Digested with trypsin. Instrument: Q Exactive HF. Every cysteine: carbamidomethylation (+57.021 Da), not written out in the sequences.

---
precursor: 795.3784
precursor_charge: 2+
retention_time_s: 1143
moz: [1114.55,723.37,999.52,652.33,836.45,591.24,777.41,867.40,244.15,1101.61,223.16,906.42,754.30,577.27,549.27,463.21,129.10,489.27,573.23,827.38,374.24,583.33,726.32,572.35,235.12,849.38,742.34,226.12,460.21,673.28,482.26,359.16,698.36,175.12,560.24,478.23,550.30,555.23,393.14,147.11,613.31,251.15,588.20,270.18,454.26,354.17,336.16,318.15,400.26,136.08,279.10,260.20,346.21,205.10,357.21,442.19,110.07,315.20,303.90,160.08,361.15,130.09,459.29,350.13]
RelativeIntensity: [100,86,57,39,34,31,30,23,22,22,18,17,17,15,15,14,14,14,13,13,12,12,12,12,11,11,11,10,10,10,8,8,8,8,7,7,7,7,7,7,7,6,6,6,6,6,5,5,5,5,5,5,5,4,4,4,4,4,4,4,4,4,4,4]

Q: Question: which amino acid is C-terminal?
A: Lysine, K.

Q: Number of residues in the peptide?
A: 13 residues long.

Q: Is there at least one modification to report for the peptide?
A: None to report.

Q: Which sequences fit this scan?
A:
#1 MTDKDYIAYDNIK: near certain

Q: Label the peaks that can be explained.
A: 1114.55 = y9, 723.37 = y6, 999.52 = y8, 652.33 = y5, 836.45 = y7, 591.24 = b5, 867.40 = b7, 754.30 = b6, 129.10 = y1-H2O, 489.27 = y4, 573.23 = b5-H2O, 374.24 = y3, 726.32 = a6, 849.38 = b7-H2O, 460.21 = internal TDKD, 359.16 = internal DKD, 393.14 = internal YDN, 147.11 = y1, 613.31 = y10-NH3^2+, 136.08 = Imm-Y, 279.10 = internal DY, 260.20 = y2, 205.10 = a2, 357.21 = y3-NH3, 130.09 = y1-NH3, 350.13 = internal AYD

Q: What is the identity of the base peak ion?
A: The identity of the m/z 1114.55 peak is y9: the last 9 residues (DYIAYDNIK), charge 1+.

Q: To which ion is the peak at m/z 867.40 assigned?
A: The annotation at m/z 867.40 is b7, which stands for the first 7 residues (MTDKDYI), charge 1+.

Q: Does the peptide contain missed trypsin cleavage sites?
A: Yes, 1; the enzyme did not cut after K4.

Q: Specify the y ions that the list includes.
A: y1, y2, y3, y4, y5, y6, y7, y8 and y9.